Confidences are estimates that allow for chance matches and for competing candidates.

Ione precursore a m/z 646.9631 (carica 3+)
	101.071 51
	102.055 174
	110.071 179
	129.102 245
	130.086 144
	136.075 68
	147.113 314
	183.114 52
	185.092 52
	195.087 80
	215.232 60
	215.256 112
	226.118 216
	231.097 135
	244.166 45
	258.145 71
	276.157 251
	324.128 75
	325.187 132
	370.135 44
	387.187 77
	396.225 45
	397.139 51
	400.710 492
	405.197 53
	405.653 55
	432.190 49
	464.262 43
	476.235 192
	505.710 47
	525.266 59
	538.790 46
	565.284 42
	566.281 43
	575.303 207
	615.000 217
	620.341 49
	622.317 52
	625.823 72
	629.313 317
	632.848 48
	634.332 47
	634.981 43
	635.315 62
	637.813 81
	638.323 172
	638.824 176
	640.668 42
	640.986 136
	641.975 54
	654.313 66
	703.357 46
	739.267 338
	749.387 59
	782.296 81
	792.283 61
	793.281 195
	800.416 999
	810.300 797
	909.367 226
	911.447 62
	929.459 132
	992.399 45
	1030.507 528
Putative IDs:
  GHEENGDAVTEPQVAEEK 99%
Formula: C79H123N23O34; Monoisotopic mass: 1937.8603 Da; Mass error: +3.7 ppm; Matched intensity: 75%; Bonds covered: 13 of 17; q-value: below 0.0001; Protein match: ATP-binding cassette sub-family F member 2 (Abcf2, Q99LE6); Order not fixed by the main ion series: G1-H2, E4-D7
Peak identities: 101.07 [Q immonium], 102.06 [E immonium], 110.07 [H immonium], 129.10 [y1-H2O], 130.09 [y1-NH3], 147.11 [y1], 195.09 [b2], 226.12 [int. PQ], 231.10 [int. TE], 258.15 [y2-H2O], 276.16 [y2], 324.13 [b3], 325.19 [int. PQV], 370.14 [b7^2+], 387.19 [y3-H2O], 396.23 [int. PQVA], 397.14 [b8-NH3^2+], 400.71 [y7^2+], 405.20 [y3], 405.65 [b8^2+], 476.24 [y4], 505.71 [b10^2+], 525.27 [int. PQVAE], 565.28 [y10^2+], 575.30 [y5], 654.31 [int. PQVAEE], 703.36 [y6], 739.27 [b7], 792.28 [b8-H2O], 793.28 [b8-NH3], 800.42 [y7], 810.30 [b8], 909.37 [b9], 911.45 [y8-H2O], 929.46 [y8], 992.40 [b10-H2O], 1030.51 [y9]

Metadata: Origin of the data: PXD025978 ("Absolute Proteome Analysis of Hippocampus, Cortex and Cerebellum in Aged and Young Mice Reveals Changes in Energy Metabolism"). The sample is from Mus musculus. Recorded for this sample: strain: C57BL/10J; extract: SDS lysate, MED FASP LysC and trypsin digest. The proteins underwent trypsin digestion. Note that the data were acquired on Q Exactive HF with HCD fragmentation.